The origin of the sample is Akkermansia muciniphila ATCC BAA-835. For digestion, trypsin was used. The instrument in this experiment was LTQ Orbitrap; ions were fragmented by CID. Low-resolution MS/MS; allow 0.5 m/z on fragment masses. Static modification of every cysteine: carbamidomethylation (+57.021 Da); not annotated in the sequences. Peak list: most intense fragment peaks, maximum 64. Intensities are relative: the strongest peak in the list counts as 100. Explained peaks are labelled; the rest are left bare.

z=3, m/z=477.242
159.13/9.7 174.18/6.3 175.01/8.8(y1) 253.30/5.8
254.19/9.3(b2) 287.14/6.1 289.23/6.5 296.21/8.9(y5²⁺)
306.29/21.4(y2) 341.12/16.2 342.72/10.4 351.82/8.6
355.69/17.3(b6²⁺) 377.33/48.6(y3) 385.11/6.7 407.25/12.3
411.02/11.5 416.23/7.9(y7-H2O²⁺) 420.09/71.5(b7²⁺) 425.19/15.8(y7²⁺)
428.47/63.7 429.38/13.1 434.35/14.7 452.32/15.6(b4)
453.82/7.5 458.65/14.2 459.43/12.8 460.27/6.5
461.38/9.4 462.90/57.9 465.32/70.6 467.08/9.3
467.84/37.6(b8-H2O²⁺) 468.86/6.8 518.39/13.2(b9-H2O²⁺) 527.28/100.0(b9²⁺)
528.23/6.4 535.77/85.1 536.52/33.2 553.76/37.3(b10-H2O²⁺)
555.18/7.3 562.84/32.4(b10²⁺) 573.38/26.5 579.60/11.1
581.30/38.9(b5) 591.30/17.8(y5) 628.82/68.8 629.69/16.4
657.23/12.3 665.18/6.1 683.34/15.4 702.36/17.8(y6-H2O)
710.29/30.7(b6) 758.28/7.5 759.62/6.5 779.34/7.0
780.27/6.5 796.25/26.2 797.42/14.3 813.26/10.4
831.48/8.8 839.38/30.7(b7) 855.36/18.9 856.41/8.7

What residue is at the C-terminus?
Arginine (R)

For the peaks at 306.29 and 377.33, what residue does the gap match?
The gap is 71.04, which matches alanine (A), residue mass 71.04.

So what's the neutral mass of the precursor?
1428.704 Da. Working: subtract the proton mass 1.00728 from the m/z, then multiply by 3.

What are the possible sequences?
RPPTEEELTAMR (firm)